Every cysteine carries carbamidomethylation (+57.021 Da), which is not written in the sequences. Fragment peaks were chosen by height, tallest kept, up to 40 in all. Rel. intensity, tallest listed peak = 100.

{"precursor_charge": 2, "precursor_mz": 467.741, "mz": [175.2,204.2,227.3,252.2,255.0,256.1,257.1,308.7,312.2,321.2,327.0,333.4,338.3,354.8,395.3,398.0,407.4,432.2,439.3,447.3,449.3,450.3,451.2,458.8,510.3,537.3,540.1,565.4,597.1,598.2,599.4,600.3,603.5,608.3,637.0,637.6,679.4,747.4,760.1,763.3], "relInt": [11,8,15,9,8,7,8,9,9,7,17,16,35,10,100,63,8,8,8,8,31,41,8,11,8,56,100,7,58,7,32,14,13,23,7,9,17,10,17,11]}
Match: [Acetyl]-AAAAAAAGYR
Confidence: 0.99
PTMs: acetylation on the N-terminus | Chemical formula: C40H63N13O13 | Share of listed intensity explained: 54% | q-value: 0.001 | Protein: GTP-binding protein Rab11b (Os01g0667600, Q0JKK5) | Organism: Oryza sativa | Precursor neutral mass: 933.467 Da
Interpreted peaks: {"y1": 175.2, "y2-NH3": 321.2, "b4": 327.0, "y2": 338.3, "y3": 395.3, "b5": 398.0, "parent-H2O^2+": 458.8, "y5": 537.3, "b7": 540.1, "y6": 608.3, "y7": 679.4, "b9": 760.1}

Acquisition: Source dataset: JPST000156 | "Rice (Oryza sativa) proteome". The analysed material came from Oryza sativa. Sample conditions: material: undifferentiated cultured cells; extract: tryptic digest. Proteolytic enzyme: trypsin. Data acquired on LTQ Orbitrap. Fragment m/z values are accurate only to about 0.5.